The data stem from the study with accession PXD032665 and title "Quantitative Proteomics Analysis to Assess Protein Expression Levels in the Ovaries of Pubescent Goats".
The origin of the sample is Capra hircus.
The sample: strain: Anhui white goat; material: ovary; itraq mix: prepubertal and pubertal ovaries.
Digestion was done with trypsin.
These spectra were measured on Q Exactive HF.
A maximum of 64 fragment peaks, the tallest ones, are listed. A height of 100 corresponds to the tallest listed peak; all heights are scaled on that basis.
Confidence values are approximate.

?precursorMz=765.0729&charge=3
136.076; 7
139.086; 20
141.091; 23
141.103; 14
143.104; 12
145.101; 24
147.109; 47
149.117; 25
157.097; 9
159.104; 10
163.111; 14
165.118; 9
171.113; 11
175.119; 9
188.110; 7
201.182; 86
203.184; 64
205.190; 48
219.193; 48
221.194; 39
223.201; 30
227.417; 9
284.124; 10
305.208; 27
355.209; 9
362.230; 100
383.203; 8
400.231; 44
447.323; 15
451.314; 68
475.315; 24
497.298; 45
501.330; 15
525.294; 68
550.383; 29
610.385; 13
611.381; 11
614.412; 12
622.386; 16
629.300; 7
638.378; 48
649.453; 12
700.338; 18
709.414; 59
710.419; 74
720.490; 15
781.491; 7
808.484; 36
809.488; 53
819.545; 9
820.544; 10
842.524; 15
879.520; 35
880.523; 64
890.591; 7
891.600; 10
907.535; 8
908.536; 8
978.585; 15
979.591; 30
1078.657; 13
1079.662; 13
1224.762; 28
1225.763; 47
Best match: [iTRAQ8plex]-PVILDPADPTGNVAGGDPQR, moderate
Neutral mass: 2292.197 Da
Peak assignments: 175.119 [y1]; 383.203 [y3-NH3]; 400.231 [y3]; 501.330 [b2]; 614.412 [b3]; 629.300 [y6]; 700.338 [y7]; 842.524 [b5]